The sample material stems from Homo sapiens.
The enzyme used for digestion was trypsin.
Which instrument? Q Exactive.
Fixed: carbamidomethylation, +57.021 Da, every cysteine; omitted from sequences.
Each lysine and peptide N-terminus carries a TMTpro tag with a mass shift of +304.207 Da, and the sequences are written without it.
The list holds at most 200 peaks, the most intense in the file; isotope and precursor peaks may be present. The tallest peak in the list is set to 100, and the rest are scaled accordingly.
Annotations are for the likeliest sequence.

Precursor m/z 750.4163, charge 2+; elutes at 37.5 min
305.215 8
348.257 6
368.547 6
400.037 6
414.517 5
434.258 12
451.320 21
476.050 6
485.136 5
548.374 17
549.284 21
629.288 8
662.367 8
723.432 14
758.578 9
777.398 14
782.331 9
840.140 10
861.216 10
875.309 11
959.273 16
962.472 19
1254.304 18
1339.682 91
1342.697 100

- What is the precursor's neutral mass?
  Evaluating 2 × (m/z − 1.00728) gives 1498.818 Da.

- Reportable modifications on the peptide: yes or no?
  No, none.

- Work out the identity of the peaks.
  451.320 y1 | 723.432 y4 | 434.258 b1 | 549.284 b2 | 662.367 b3 | 777.398 b4 | 962.472 b6 | 305.215 tag ion

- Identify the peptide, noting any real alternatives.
  EDLDNASK
Reliability: secure
Could also be: nothing close

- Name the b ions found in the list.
  b1, b2, b3, b4 and b6.

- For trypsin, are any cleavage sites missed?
  None present.